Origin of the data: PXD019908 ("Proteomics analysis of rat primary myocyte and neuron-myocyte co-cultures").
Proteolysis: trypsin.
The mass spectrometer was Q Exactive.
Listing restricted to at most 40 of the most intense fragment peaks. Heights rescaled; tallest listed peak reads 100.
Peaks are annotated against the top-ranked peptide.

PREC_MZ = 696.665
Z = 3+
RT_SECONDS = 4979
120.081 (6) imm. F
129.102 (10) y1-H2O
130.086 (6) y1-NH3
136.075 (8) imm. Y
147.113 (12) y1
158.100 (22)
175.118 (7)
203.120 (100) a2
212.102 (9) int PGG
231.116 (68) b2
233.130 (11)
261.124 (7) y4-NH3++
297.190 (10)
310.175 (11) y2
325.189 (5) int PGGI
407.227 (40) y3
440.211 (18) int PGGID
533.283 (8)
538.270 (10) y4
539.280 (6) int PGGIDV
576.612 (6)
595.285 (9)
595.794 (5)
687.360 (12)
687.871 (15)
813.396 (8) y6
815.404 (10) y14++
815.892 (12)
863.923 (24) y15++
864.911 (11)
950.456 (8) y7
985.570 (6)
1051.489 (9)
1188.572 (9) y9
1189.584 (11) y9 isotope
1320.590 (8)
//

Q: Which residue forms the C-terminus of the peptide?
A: Lysine, K.

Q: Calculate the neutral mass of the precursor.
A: It is 2086.973 Da, since (m/z − 1.00728) × 3 gives that value.

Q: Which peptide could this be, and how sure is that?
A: MVMPGGIDVHTHFQMPYK
Probability correct: 99%

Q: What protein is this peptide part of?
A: Dihydropyrimidinase-related protein 3 (Dpysl3, Q62952), residues 64 to 81.

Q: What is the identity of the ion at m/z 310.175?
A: Peak at m/z 310.175, assigned y2: the last 2 residues (YK), charge 1+.